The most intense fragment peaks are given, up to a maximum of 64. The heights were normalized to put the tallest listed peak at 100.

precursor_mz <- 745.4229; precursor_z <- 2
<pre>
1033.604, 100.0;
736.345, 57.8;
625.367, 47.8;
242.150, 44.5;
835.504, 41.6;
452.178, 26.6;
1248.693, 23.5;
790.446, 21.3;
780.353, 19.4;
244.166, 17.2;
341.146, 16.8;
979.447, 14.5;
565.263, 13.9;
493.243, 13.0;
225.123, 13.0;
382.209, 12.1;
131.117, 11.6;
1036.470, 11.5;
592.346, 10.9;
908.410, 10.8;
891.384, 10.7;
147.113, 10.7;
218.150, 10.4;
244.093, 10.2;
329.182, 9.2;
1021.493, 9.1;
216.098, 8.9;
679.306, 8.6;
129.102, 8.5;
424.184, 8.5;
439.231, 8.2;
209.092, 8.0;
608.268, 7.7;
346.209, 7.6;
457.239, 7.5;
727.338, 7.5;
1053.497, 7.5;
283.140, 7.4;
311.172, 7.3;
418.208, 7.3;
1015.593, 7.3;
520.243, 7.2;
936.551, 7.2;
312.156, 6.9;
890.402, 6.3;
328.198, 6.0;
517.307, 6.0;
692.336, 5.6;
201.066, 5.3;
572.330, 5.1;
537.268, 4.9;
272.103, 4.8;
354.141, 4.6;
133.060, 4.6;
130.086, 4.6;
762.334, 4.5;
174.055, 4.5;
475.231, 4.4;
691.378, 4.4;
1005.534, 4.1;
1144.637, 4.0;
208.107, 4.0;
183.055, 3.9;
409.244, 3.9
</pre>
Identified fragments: y1-H2O = 129.102, y1-NH3 = 130.086, y1 = 147.113, QS internal = 216.098, b2-NH3 = 225.123, b2 = 242.150, y2 = 244.166, PGQ internal = 283.140, b3-H2O = 311.172, b3-NH3 = 312.156, b3 = 329.182, PGQV internal = 382.209, PTPL internal = 409.244, b4-H2O = 439.231, b4 = 457.239, y10 2+ = 517.307, b5-NH3 = 537.268, y11-H2O 2+ = 572.330, PLPGQV internal = 592.346, y6 = 625.367, y8 = 835.504, y9 = 936.551, y10-H2O = 1015.593, y10 = 1033.604, y11-NH3 = 1144.637, y12 = 1248.693
Best candidate: LQSQPTPLPGQVPK
Estimated probability: 99%
Modifications: none | Molecular formula: C67H112N18O20 | Error: +0.8 ppm | Explained intensity: 52% | Bonds covered: 8 of 13 | Protein: Mitochondrial carnitine/acylcarnitine carrier-like protein (KIW84_023946, A0A9D5B751) | Location: 32-45 | Observed mass: 1488.831 Da

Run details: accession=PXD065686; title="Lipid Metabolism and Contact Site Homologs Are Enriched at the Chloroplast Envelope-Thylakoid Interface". Taxonomy: Lathyrus oleraceus. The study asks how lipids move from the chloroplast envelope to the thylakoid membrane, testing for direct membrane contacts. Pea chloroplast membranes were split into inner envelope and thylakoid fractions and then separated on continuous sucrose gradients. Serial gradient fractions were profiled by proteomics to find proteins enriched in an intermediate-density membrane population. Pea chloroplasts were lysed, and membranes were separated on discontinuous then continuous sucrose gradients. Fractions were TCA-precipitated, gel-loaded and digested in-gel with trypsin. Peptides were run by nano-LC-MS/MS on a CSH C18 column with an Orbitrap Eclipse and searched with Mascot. Sample conditions: material: chloroplast membrane fraction; extract: sucrose gradient membrane fraction, in-gel tryptic digest. Proteins were digested with trypsin. Run on Orbitrap Eclipse.